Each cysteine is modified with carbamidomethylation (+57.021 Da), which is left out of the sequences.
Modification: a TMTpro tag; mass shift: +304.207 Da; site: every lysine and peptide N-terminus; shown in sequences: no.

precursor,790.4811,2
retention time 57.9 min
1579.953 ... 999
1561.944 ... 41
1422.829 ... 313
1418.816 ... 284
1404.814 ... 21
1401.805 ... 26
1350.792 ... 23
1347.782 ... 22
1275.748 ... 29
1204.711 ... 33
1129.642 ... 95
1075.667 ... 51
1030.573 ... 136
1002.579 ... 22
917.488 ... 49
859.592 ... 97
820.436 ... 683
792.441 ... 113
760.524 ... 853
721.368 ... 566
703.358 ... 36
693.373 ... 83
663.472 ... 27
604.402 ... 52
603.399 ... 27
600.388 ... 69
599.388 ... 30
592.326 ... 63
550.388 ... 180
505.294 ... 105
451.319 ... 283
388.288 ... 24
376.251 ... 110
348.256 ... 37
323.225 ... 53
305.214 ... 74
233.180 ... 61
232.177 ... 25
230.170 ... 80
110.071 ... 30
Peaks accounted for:
  451.319 y1 +K
  550.388 y2 +V
  663.472 y3 +I
  760.524 y4 +P
  859.592 y5 +V
  1075.667 y7 +SE
  1204.711 y8 +E
  376.251 b1 +A
  505.294 b2 +E
  592.326 b3 +S
  721.368 b4 +E
  820.436 b5 +V
  917.488 b6 +P
  1030.573 b7 +I
  1129.642 b8 +V
  703.358 b4-H2O
  348.256 a1
  693.373 a4
  792.441 a5
  1002.579 a7
  1579.953 p
  305.214 tag ion
Sequences that fit:
- AESEVPIVK | 0.99
Mods: only the fixed ones
Calculated mass: 1578.9478 Da
Bond coverage: 8 of 8
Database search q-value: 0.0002
From protein: Centrosomal protein 170 (Cep170, A0A0G2K315)
Protein positions: 1521-1529
Residues whose order the peaks leave open: none

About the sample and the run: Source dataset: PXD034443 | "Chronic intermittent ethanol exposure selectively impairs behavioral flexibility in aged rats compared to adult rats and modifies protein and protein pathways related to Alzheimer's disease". Species sampled: Rattus norvegicus. Conditions of this sample: material: hippocampus; time: aged (70 weeks old at start); tmt mix: ethanol gavage and water gavage rats; fraction: 21. Digest: trypsin. MS/MS acquired on Q Exactive HF.